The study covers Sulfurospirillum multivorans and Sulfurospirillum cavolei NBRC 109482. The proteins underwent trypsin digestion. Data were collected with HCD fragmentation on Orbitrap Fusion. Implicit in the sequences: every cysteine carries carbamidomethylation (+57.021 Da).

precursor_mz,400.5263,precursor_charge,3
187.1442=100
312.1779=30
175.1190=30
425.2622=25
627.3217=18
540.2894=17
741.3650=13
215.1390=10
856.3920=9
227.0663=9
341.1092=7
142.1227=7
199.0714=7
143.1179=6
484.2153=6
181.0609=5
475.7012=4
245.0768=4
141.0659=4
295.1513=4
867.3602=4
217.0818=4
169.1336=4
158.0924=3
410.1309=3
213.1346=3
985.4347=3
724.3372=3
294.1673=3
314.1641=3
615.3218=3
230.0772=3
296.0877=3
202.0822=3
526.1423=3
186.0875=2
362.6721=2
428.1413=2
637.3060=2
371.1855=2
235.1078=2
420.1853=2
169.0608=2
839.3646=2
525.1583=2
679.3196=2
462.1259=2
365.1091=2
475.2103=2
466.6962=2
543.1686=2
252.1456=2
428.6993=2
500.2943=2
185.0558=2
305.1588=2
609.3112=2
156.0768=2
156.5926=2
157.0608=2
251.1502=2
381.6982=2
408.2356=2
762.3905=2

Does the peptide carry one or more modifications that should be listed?
Negative.

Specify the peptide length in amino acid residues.
10 amino acid residues.

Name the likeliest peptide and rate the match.
TIEDNSDIHR
Certainty: almost certain

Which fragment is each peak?
m/z 156.5926: y2 2+
m/z 158.0924: y1-NH3
m/z 175.1190: y1
m/z 187.1442: a2
m/z 202.0822: int. NS
m/z 213.1346: y3 2+
m/z 215.1390: b2
m/z 217.0818: int. ED-CO
m/z 227.0663: int. ED-H2O
m/z 230.0772: int. DN
m/z 245.0768: int. ED
m/z 251.1502: int. IH
m/z 294.1673: y2-H2O
m/z 295.1513: y2-NH3
m/z 305.1588: y5-H2O 2+
m/z 312.1779: y2
m/z 314.1641: y5 2+
m/z 362.6721: y6-NH3 2+
m/z 371.1855: y6 2+
m/z 408.2356: y3-NH3
m/z 420.1853: y7-NH3 2+
m/z 425.2622: y3
m/z 428.6993: y7 2+
m/z 484.2153: y8-H2O 2+
m/z 540.2894: y4
m/z 609.3112: y5-H2O
m/z 627.3217: y5
m/z 724.3372: y6-NH3
m/z 741.3650: y6
m/z 839.3646: y7-NH3
m/z 856.3920: y7
m/z 985.4347: y8

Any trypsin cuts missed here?
None.

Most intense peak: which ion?
The ion a2 accounts for m/z 187.1442: the first 2 residues (TI), charge 1+, minus CO.

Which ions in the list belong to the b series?
b2.

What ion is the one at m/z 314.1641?
The ion at m/z 314.1641 is y5 2+, corresponding to the last 5 residues (SDIHR), charge 2+.